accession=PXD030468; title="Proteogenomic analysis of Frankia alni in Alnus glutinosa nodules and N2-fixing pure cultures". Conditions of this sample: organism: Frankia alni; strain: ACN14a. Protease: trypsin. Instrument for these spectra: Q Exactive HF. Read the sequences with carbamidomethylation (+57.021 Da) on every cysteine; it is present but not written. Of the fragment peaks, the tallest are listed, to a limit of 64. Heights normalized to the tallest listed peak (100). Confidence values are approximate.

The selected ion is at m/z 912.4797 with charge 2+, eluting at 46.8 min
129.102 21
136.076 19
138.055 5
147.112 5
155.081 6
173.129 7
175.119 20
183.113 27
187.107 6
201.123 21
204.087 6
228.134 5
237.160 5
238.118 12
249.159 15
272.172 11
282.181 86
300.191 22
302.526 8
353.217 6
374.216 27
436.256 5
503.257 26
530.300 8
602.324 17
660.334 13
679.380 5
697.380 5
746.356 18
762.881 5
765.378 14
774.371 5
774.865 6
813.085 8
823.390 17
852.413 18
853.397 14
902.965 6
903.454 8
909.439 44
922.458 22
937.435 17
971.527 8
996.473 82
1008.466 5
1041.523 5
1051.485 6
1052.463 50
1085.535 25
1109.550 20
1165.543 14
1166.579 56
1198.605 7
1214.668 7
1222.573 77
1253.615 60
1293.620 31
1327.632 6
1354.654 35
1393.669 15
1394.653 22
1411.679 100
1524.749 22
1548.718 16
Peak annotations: 136.076 (immonium Y), 173.129 (a2), 183.113 (b2-H2O), 201.123 (b2), 282.181 (b3-H2O), 300.191 (b3), 374.216 (y3), 503.257 (y4), 602.324 (y5), 697.380 (b8-H2O), 762.881 (y15++), 765.378 (y6), 852.413 (y7), 909.439 (y8), 996.473 (y9), 1109.550 (y10), 1166.579 (y11), 1253.615 (y12), 1354.654 (y13), 1393.669 (y14-H2O), 1394.653 (y14-NH3), 1411.679 (y14), 1524.749 (y15)
Proposed sequence: VTVLGTSGLSGSYVEQRA (very strong, 99%)
Modified residues: none | Elemental formula: C78H130N22O28 | Calculated mass: 1822.9425 Da | Explained intensity: 58% | Cleavages seen: 14 of 17 | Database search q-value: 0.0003 | Measured neutral mass: 1822.945 Da | Residues the ladder does not order: V1-T2, Q16-A18